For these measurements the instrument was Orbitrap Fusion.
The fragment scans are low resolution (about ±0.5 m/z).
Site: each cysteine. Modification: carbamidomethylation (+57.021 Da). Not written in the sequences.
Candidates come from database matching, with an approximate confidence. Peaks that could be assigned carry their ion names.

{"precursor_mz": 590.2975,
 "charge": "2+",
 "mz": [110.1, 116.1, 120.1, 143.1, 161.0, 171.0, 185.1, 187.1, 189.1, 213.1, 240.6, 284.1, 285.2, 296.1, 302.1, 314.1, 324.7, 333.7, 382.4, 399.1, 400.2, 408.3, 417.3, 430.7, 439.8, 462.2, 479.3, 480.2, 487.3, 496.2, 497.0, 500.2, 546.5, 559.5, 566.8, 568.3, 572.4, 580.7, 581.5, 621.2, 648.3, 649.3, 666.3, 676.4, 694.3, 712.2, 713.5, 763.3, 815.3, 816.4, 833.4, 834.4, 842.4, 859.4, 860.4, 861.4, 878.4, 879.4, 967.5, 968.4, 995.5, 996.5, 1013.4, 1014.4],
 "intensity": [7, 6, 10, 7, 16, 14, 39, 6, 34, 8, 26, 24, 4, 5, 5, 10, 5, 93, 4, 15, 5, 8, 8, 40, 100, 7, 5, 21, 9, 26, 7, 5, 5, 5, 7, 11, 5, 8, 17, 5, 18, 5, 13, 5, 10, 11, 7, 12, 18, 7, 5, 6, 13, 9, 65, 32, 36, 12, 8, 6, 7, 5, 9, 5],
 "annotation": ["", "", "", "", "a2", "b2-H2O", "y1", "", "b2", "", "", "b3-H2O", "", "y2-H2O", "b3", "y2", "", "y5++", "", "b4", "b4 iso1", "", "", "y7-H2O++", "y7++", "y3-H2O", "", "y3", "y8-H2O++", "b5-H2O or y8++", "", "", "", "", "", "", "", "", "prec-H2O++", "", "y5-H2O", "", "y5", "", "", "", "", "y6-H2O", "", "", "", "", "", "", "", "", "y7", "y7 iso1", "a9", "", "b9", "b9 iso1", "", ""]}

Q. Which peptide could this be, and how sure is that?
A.
  STLPDADR[+10.0083]ER[+10.0083] [0.99]